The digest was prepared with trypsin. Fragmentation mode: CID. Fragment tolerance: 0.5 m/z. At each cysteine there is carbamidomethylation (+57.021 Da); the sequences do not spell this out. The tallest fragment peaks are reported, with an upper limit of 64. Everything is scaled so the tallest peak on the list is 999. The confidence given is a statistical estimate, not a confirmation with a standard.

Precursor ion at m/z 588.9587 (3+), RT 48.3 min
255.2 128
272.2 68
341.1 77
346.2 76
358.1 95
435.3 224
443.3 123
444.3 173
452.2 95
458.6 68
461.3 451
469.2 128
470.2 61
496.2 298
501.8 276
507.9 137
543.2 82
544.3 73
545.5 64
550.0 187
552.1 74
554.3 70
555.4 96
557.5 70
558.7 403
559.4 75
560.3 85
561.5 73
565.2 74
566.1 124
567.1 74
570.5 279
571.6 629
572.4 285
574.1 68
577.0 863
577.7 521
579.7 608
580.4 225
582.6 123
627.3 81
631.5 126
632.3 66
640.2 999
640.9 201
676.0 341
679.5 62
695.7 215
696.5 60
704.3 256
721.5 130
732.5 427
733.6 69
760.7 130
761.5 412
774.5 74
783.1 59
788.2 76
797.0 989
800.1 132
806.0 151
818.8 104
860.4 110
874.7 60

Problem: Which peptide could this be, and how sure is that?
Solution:
1. QDNQYNDR[Label:13C(6)15N(4)]PLNIEK[Label:13C(6)15N(2)], confident

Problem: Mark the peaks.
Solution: y10^2 at 640.2; b13-H2O^2 at 797.0; b9^2 at 571.6; b12-H2O^2 at 732.5; y12^2 at 761.5; y9^2 at 558.7; b11-H2O^2 at 676.0; y8^2 at 501.8; y11^2 or y6-NH3 at 704.3; y7^2 at 444.3; b13^2 at 806.0; y6 at 721.5; b4-NH3 at 469.2; y13^2 at 818.8; b3 at 358.1; b3-NH3 at 341.1

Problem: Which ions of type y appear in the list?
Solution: y6, y7, y8, y9, y10, y12 and y13.

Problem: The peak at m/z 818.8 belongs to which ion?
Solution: Identity of m/z 818.8: y13^2 - the last 13 residues (DNQYNDRPLNIEK), charge 2+.

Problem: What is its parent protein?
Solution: Mannose-6-phosphate isomerase (manA1, A0A0H3K9U0), residues 196 to 209.

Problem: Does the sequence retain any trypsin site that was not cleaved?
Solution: No missed cleavages.